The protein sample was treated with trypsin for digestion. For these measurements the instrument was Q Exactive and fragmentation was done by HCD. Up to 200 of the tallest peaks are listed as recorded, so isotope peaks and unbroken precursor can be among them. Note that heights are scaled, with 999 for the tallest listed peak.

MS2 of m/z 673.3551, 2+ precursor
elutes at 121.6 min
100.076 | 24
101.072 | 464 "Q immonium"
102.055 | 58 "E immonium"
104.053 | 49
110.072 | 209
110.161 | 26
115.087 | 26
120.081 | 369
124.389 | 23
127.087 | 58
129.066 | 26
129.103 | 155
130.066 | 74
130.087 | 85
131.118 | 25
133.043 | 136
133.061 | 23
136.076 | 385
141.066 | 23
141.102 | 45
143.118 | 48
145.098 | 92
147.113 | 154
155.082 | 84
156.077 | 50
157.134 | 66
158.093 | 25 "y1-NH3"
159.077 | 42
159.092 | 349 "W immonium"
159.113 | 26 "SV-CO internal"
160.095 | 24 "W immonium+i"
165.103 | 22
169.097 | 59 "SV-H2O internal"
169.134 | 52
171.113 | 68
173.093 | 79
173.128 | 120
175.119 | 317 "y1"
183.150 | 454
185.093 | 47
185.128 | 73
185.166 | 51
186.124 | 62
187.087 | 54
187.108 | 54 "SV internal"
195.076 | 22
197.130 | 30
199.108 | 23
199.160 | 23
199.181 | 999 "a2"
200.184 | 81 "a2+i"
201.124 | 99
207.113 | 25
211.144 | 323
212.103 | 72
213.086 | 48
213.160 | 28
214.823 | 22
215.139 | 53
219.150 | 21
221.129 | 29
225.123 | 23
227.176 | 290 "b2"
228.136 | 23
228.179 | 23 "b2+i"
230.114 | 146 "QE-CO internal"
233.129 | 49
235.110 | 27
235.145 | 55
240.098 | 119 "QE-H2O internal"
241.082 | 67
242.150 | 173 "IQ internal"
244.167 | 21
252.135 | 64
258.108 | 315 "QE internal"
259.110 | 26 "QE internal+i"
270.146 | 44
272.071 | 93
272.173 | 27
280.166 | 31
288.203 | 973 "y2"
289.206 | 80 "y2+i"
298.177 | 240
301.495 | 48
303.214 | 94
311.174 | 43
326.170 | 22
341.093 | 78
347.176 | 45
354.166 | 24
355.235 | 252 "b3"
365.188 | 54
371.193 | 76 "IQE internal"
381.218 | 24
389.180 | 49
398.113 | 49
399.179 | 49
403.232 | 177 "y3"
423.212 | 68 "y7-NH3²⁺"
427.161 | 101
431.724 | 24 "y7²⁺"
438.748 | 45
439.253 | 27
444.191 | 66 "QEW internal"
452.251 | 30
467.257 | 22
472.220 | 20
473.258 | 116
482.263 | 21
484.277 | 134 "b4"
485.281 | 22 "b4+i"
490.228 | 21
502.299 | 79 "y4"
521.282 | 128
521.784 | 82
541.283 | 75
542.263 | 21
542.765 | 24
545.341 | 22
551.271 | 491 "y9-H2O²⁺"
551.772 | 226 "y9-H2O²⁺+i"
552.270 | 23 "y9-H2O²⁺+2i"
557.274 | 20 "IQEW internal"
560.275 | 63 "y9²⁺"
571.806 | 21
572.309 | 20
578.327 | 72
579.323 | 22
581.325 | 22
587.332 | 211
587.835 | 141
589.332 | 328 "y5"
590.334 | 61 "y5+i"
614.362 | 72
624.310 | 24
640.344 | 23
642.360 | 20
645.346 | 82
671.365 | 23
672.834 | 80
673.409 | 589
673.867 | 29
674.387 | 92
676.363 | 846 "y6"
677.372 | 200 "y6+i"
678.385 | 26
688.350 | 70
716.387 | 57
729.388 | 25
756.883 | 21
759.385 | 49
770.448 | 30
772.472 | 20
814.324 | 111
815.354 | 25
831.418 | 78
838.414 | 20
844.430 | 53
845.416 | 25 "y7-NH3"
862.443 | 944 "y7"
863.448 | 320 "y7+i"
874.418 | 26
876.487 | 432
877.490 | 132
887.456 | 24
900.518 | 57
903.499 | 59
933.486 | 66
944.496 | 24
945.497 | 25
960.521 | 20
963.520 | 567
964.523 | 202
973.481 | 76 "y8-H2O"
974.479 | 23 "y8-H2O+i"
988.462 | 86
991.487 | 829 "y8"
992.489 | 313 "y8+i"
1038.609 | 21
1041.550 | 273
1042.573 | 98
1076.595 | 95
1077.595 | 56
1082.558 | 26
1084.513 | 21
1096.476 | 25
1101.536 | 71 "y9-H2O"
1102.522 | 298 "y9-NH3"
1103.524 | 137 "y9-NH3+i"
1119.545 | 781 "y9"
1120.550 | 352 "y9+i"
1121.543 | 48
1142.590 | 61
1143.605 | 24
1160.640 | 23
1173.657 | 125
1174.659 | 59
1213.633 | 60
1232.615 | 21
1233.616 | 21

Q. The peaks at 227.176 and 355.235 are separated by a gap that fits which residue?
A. Spacing 128.059 -> glutamine (Q), residue mass 128.059.

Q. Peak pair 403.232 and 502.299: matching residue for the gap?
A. Observed difference: 99.067. Matching residue: valine (V). Residue mass: 99.068.

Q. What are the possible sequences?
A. LIQEWSSVDLR
Posterior probability: 90%

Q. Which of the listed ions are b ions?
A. b2, b3 and b4.

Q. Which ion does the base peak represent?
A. At m/z 199.181 the ion is a2, which denotes the first 2 residues (LI), charge 1+, minus CO.